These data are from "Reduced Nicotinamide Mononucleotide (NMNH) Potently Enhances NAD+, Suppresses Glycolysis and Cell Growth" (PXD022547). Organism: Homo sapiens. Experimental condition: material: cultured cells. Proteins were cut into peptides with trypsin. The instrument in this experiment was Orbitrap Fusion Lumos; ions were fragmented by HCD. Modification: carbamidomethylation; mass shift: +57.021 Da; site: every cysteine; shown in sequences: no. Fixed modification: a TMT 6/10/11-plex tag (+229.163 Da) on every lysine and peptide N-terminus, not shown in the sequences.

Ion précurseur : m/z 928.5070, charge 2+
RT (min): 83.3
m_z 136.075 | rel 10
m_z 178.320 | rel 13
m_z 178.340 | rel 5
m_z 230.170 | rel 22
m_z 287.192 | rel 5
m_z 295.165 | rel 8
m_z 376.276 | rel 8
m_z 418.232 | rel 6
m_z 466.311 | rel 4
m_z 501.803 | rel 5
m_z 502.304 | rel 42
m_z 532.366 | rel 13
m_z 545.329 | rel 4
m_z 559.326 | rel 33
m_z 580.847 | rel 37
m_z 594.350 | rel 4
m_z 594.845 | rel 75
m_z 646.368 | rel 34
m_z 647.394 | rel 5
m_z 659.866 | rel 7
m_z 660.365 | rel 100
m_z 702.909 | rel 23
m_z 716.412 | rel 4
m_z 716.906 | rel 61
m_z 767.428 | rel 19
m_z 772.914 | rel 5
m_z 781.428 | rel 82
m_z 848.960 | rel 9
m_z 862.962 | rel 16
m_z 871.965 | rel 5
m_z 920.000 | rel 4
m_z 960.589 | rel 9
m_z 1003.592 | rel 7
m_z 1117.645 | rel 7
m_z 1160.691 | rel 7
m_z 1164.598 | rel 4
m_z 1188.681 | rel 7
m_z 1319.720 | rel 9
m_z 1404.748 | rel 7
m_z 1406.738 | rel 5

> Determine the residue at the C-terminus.
Leucine or isoleucine (L/I).

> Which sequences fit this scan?
GMLKDNAMLEYL, probability 99%

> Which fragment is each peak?
136.075 Y immonium, 230.170 intact tag, 287.192 b1, 295.165 y2, 418.232 b2, 559.326 b6^2+, 594.845 b7^2+, 660.365 b8^2+, 716.906 b9^2+, 772.914 b10-17^2+, 781.428 b10^2+, 862.962 b11^2+, 920.000 p-17^2+, 1003.592 b5, 1117.645 b6, 1160.691 a7, 1188.681 b7, 1319.720 b8